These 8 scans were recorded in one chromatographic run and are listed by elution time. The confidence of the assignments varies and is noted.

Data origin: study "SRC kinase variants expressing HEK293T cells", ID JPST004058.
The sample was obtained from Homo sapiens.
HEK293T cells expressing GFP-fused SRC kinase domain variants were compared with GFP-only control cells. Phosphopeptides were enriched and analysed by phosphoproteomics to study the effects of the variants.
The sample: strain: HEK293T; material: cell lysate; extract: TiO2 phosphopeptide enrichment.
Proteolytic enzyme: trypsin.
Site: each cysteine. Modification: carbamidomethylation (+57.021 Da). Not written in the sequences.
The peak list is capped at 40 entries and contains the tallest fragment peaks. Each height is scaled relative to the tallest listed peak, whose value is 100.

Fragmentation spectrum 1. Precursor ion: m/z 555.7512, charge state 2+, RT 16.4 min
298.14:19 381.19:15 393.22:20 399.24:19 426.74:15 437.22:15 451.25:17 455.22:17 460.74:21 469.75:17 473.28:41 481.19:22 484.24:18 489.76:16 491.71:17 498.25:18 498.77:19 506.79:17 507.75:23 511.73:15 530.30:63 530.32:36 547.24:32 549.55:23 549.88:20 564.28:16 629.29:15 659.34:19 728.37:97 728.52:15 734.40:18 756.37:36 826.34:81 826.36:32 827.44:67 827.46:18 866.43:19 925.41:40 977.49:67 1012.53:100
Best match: GQVS(ph)EGGQLR - 99%
Modified residues: phosphorylation on S4
Backbone bonds with an ion: 5 of 9
Protein's organism: Homo sapiens
Observed mass: 1109.488 Da
Stretches of unproven order: G1-Q2, G7-R10
Identified fragments:
399.24 → y_3-NH3
473.28 → y_4
530.30 → y_5
547.24 → precursor-NH3++
659.34 → y_6
728.37 → y_7-H3PO4
826.34 → y_7
827.44 → y_8-H3PO4
925.41 → y_8

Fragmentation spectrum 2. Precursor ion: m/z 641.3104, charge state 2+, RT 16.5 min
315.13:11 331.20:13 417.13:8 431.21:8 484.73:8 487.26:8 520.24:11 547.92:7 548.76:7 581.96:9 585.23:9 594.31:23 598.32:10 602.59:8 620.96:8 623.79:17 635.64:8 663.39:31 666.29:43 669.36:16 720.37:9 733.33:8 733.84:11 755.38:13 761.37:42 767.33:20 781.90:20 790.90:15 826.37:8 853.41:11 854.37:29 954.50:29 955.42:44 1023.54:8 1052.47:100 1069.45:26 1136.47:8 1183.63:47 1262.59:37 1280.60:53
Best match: VLSQSTPGT(ph)PSK - 85%
Modified residues: phosphorylation on T9
Backbone bonds with an ion: 5 of 11
Protein's organism: Homo sapiens
Observed mass: 1280.606 Da
Stretches of unproven order: V1-L2, S3-Q4, P7-T9, P10-K12
Identified fragments:
331.20 → y_3
598.32 → b_6-H2O
666.29 → y_6
669.36 → y_7-H3PO4
767.33 → y_7
854.37 → y_8
1069.45 → y_10

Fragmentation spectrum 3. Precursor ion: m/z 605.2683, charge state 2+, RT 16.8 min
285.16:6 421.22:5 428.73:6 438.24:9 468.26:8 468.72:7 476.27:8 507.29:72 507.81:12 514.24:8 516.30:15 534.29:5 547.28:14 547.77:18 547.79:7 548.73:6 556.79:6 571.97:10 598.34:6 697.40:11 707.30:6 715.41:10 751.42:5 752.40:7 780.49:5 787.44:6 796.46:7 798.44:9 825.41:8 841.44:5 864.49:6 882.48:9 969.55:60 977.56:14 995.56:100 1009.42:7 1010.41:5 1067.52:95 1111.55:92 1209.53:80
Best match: LSSLRAST(ph)S(ph)K - 60% or LSS(ph)LRASTS(ph)K - 15% or LSSLRAS(ph)TS(ph)K - 5%
Positional isomers that this scan does not fully resolve.
Protein's organism: Homo sapiens
Observed mass: 1208.522 Da
Identified fragments, assuming the first:
548.73 → y_9++
697.40 → b_7-H2O
715.41 → b_7
798.44 → b_8-H3PO4
1009.42 → y_8
1209.53 → precursor

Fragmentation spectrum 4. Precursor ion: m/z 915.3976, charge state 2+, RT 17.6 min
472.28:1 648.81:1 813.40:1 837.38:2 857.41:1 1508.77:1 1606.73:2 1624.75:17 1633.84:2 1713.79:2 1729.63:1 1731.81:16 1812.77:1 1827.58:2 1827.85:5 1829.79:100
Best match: LNAS(ph)PAAREEATS(ph)PGAK - 45% or LNAS(ph)PAAREEAT(ph)SPGAK - 10% or LNASPAAREEAT(ph)S(ph)PGAK - 5%
Positional isomers that this scan does not fully resolve.
Observed mass: 1828.781 Da
Identified fragments, assuming the first:
1829.79 → precursor

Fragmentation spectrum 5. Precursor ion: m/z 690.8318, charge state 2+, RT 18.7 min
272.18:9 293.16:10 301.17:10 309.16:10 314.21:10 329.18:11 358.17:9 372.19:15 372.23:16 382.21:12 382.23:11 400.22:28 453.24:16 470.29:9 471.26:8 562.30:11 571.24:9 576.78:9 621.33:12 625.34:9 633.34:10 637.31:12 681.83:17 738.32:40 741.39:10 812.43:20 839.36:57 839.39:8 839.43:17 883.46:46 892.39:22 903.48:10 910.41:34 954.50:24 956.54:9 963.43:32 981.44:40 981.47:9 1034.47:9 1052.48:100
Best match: AASVAAATTSPT(ph)PR - 45% or AASVAAATTS(ph)PTPR - 40%
Positional isomers that this scan does not fully resolve.
Protein's organism: Homo sapiens
Observed mass: 1379.649 Da
Identified fragments, assuming the first:
272.18 → y_2
329.18 → b_4
372.23 → a_5
382.21 → b_5-H2O
400.22 → b_5
453.24 → b_6-H2O
471.26 → b_6
625.34 → b_8-H2O
681.83 → precursor-H2O++
738.32 → y_6
741.39 → y_7-H3PO4
812.43 → y_8-H3PO4
839.36 → y_7
883.46 → y_9-H3PO4
892.39 → y_8-H2O
910.41 → y_8
954.50 → y_10-H3PO4
963.43 → y_9-H2O
981.44 → y_9
1034.47 → y_10-H2O
1052.48 → y_10

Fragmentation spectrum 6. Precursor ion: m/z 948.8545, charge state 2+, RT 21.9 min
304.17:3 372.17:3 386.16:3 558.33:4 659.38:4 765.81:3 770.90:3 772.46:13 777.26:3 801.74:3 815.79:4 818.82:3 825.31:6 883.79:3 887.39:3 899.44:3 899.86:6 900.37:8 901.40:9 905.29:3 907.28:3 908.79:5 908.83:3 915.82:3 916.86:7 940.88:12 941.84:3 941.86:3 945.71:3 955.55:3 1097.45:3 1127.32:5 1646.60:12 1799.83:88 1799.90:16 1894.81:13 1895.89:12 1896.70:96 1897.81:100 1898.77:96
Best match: YSPDEM(ox)NNS(ph)PNFEEK - 60%
Observed mass: 1895.694 Da
Identified fragments:
899.86 → precursor-H3PO4++
900.37 → precursor-H3PO4++ 13C
916.86 → precursor-CH4SO++
1646.60 → y_13
1896.70 → precursor

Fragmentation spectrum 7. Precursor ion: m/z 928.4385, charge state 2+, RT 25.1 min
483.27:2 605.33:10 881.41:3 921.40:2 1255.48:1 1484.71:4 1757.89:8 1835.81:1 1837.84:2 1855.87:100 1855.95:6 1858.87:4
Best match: LEEPPELNRQS(ph)PNPR - 60%
Observed mass: 1854.862 Da
Identified fragments:
483.27 → y_4
1484.71 → y_12
1855.87 → precursor

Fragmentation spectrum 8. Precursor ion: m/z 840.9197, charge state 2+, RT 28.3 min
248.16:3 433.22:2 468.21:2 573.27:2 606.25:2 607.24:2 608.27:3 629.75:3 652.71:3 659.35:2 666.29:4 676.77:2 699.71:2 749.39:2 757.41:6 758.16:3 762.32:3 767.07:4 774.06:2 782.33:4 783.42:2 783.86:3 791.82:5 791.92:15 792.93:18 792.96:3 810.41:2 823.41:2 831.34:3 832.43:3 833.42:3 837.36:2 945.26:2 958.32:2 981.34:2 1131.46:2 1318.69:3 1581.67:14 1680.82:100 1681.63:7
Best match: S(ph)PVDSGTILREPTTK - 90%
Modified residues: phosphorylation on S1
Backbone bonds with an ion: 3 of 14
Protein's organism: Homo sapiens
Observed mass: 1679.825 Da
Stretches of unproven order: P2-V3, D4-T13, T14-K15
Identified fragments:
248.16 → y_2
468.21 → b_5-H3PO4
659.35 → y_12++
757.41 → y_14++
791.92 → precursor-H3PO4++
1680.82 → precursor